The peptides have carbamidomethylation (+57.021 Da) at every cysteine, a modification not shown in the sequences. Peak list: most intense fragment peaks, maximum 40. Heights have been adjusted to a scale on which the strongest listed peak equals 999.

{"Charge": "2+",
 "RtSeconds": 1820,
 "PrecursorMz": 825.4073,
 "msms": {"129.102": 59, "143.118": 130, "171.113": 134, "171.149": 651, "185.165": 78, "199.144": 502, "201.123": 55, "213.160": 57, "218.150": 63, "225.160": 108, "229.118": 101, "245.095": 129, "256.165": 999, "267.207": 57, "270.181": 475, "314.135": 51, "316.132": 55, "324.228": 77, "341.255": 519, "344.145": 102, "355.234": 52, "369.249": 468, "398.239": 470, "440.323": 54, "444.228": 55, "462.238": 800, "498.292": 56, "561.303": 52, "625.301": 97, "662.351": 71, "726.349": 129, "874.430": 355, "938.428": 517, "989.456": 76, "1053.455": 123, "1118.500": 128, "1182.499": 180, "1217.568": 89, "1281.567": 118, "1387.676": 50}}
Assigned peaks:
* 218.15 = y2 +AK
* 462.24 = y4 +PM(ox)
* 625.30 = y5 +Y
* 726.35 = y6 +T
* 938.43 = y8 +PD
* 1053.46 = y9 +D
* 1182.50 = y10 +E
* 1281.57 = y11 +V
* 199.14 = b2 +VV
* 256.17 = b3 +G
* 369.25 = b4 +L
* 129.10 = y1-H2O
* 201.12 = y2-NH3
* 398.24 = y4-CH4SO
* 444.23 = y4-H2O
* 561.30 = y5-CH4SO
* 662.35 = y6-CH4SO
* 874.43 = y8-CH4SO
* 989.46 = y9-CH4SO
* 1118.50 = y10-CH4SO
* 1217.57 = y11-CH4SO
* 1387.68 = y13-CH4SO
* 171.15 = a2
* 341.26 = a4
* 143.12 = internal-GL-CO
* 171.11 = internal-GL
* 185.17 = internal-LV-CO
* 213.16 = internal-LV
* 229.12 = internal-VE
* 245.10 = internal-PM(ox)
* 270.18 = internal-VGL
* 314.14 = internal-PDT
* 316.13 = internal-PM(ox)A
* 344.15 = internal-VED
Sequences that fit:
  VVGLVEDPDTYPM(ox)AK, probability 99%
Modified residues: oxidation on M13
Formula: C73H116N16O25S
Mass error: -1.1 ppm
Backbone bonds with an ion: 10 of 14
Protein: Asparagine--tRNA ligase (asnS, B6EKD0)
Position in protein: 99-113
Precursor neutral mass: 1648.800 Da
Residues whose order the peaks leave open: P8-D9, P12-M13, A14-K15

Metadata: Organism: Aliivibrio salmonicida LFI1238. Enzymatic digestion was performed using trypsin. Instrument: Q Exactive (fragmentation by HCD).